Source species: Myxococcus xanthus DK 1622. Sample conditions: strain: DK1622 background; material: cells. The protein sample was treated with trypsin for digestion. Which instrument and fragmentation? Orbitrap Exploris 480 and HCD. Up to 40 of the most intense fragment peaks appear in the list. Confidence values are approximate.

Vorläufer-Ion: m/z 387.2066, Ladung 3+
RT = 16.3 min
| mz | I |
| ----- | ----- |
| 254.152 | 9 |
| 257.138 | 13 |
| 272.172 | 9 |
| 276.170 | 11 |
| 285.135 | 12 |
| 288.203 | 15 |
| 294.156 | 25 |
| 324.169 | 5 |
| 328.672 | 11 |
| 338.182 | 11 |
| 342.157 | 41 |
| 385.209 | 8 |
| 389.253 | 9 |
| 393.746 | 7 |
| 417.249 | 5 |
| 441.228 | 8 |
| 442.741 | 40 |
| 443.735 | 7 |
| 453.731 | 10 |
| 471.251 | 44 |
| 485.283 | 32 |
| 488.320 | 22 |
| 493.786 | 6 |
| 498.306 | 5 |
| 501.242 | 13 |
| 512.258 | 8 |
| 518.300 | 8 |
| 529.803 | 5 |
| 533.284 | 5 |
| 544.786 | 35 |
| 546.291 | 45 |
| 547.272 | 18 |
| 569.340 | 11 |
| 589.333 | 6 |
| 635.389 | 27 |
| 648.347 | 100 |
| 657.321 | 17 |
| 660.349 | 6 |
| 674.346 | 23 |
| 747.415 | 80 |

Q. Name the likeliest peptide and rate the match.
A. AFGHVYVNRP, high

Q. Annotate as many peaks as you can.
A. 272.172 -> y2, 485.283 -> y4, 648.347 -> y5, 747.415 -> y6, 442.741 -> y7(2+), 471.251 -> y8(2+), 544.786 -> y9(2+), 512.258 -> b5, 657.321 -> b6-H2O, 294.156 -> int. GHV, 342.157 -> int. FGH, 533.284 -> int. YVNR

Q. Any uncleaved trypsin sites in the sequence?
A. Count: 0.